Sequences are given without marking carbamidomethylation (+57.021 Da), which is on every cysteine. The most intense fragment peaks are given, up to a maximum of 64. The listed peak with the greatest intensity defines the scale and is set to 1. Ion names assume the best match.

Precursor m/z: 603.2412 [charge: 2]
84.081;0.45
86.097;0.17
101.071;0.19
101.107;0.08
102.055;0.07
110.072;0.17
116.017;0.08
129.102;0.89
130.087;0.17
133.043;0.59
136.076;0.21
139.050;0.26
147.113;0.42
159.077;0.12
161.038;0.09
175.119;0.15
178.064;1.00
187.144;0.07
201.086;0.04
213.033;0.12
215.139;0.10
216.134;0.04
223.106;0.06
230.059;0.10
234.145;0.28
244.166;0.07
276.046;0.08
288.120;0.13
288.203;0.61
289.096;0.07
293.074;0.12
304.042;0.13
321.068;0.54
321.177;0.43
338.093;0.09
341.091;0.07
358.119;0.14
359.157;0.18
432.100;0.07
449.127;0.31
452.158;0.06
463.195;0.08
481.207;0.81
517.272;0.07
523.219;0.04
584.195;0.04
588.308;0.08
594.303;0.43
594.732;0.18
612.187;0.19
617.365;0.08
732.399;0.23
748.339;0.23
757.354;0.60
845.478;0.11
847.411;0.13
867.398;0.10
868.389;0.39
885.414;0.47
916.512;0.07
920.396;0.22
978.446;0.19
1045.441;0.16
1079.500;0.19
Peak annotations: 84.081: imm(K-NH3) | 86.097: imm(L/I) | 101.071: imm(Q) | 101.107: imm(K) | 129.102: y(1)-H2O | 130.087: y(1)-NH3 | 133.043: a(1) | 136.076: imm(Y) | 147.113: y(1) | 216.134: y(2)-H2O | 234.145: y(2) | 289.096: internal CQ | 293.074: a(2) | 321.068: b(2) | 321.177: y(3) | 432.100: b(3)-NH3 | 449.127: b(3) | 452.158: internal CQY | 463.195: y(4)-H2O | 481.207: y(4) | 584.195: a(4) | 594.732: precursor-NH3++ | 612.187: b(4) | 757.354: y(6) | 867.398: y(7)-H2O | 868.389: y(7)-NH3 | 885.414: y(7) | 1045.441: y(8)
Potential peptides:
1) CCQYICSSK (99%)
Modifications: only the fixed ones | Chemical formula: C47H76N14O17S3 | Theoretical neutral mass: 1204.4675 Da | Explained intensity: 57% | Stretches of unproven order: none

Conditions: Enzymatic digestion was performed using trypsin.